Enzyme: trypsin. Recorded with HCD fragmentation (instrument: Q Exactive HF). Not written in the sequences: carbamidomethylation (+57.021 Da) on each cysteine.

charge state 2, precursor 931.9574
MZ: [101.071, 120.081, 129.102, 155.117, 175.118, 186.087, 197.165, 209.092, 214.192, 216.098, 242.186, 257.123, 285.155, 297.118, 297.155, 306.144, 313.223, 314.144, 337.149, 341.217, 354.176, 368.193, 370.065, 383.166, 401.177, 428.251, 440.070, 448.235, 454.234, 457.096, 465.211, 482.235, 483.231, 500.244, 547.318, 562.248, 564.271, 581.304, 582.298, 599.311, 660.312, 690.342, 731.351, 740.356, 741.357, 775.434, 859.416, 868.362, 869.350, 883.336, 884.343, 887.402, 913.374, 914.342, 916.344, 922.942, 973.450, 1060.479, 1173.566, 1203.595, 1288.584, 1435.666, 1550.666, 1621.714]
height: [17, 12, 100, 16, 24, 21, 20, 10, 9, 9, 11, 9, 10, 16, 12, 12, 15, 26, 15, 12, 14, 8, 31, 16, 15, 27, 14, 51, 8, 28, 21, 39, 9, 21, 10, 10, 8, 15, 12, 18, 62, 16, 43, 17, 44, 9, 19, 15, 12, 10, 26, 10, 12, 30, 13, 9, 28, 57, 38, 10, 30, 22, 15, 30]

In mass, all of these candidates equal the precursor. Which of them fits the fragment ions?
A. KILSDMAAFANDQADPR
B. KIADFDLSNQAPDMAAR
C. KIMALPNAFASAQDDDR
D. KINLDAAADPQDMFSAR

Selected: B, KIADFDLSNQAPDMAAR. Ion types: b and y; matched: 3 for A, 17 for B, 3 for C and 3 for D.

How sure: 0.99
Annotated peaks: 660.312 y6; 1060.479 y10; 448.235 y4; 731.351 y7; 1173.566 y11; 1288.584 y12; 1621.714 y15; 973.450 y9; 428.251 b4; 314.144 NQA internal; 175.118 y1; 1435.666 y13; 859.416 y8; 101.071 Imm-Q; 690.342 b6; 313.223 b3; 401.177 SNQA internal; 1550.666 y14; 297.155 QAP internal; 120.081 Imm-F; 242.186 b2; 1203.595 b11; 922.942 precursor-H2O++; 214.192 a2